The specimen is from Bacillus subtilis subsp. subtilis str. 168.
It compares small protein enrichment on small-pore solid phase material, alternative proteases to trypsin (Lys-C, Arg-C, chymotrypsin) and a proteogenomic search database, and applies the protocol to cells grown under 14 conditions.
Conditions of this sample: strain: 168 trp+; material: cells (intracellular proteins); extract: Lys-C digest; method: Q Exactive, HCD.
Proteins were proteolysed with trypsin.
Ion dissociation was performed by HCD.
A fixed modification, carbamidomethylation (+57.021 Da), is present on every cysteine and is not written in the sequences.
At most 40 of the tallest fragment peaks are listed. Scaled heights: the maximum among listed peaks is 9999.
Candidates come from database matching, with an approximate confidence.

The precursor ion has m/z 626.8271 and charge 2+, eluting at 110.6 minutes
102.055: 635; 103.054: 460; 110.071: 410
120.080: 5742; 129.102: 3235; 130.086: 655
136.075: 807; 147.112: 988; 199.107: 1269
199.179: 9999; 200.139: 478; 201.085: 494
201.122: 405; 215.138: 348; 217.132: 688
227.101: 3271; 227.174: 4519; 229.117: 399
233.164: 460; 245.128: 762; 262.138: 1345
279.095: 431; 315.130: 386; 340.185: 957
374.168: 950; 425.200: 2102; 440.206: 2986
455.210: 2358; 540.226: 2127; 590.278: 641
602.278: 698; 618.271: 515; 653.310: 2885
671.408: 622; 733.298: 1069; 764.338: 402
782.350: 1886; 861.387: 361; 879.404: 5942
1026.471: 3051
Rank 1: LIFPEIDYDK, almost certain
Mods: none
Chemical formula: C60H89N11O18
Calculated mass: 1251.6387 Da
Error: +0.8 ppm
Backbone bonds with an ion: 8 of 9
Taxon: Bacillus subtilis
Precursor neutral mass: 1251.640 Da
Order not fixed by the main ion series: none
Matched peaks:
199.179	a2
879.404	y7
120.080	immonium F
227.174	b2
227.101	internal PE
129.102	y1-H2O
1026.471	y8
440.206	y7++
653.310	y5
455.210	internal PEID
540.226	y4
425.200	y3
782.350	y6
262.138	y2
199.107	internal PE-CO
733.298	internal PEIDYD
147.112	y1
340.185	internal PEI
374.168	internal FPE
136.075	immonium Y
245.128	internal FP
217.132	internal FP-CO
130.086	y1-NH3
102.055	immonium E
618.271	internal PEIDY
279.095	internal DY
201.122	internal ID-CO
764.338	y6-H2O
229.117	internal ID
861.387	y7-H2O